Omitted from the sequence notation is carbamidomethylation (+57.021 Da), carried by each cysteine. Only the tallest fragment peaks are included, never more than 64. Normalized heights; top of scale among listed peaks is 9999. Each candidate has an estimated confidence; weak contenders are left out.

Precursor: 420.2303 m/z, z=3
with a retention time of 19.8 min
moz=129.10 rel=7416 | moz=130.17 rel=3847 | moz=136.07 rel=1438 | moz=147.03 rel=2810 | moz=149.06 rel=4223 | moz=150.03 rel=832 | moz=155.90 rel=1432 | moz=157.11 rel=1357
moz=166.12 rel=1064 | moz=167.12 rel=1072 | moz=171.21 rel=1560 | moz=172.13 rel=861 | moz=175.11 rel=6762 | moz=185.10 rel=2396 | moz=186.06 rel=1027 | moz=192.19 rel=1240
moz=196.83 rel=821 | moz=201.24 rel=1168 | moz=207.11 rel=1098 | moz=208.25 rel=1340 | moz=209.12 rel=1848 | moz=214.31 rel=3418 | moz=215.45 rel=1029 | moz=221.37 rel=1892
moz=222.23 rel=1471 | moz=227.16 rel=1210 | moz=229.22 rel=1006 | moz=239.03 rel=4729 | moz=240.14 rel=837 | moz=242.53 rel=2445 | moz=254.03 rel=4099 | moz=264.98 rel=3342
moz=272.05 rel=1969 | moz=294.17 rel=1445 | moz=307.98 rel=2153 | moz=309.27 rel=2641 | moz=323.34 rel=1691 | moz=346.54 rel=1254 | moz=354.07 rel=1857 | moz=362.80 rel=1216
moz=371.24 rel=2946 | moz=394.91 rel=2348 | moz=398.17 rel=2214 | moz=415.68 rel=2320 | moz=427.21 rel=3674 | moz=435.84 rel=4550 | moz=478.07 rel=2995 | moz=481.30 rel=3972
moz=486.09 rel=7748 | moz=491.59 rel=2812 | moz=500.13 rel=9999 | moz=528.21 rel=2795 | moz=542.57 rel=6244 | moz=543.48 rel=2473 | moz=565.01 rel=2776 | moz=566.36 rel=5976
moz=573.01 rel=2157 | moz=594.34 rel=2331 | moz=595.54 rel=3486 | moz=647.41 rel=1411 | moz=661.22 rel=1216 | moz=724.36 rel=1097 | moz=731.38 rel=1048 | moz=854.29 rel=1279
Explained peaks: 136.07 [b2(2+)], 175.11 [y1], 214.31 [y3(2+)], 427.21 [y3], 481.30 [b4], 528.21 [y4], 542.57 [b9(2+)], 573.01 [y9(2+)], 594.34 [b5], 731.38 [b6]
Ranking:
- NRPILHTHDR (confident)
Modified residues: none
Calculated monoisotopic mass: 1257.6691 Da
Mass error: +0.0 ppm
Bonds covered: 7 of 9
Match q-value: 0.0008
From protein: Acyl-CoA dehydrogenase (MSMEG_1387, A0QS85)
Location: 72-81
Organism: Mycolicibacterium smegmatis
Neutral mass: 1257.669 Da

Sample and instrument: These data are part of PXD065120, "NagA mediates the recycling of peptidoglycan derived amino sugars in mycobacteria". The biological material was derived from Mycolicibacterium smegmatis. Sample conditions: material: whole cells; medium: Middlebrook 7H9; time: mid-exponential phase (OD600 0.8); genotype: nagA deletion mutant. Enzyme used for proteolysis: trypsin. Instrument used: Orbitrap Fusion. MS2 resolution: low (0.5 m/z tolerance).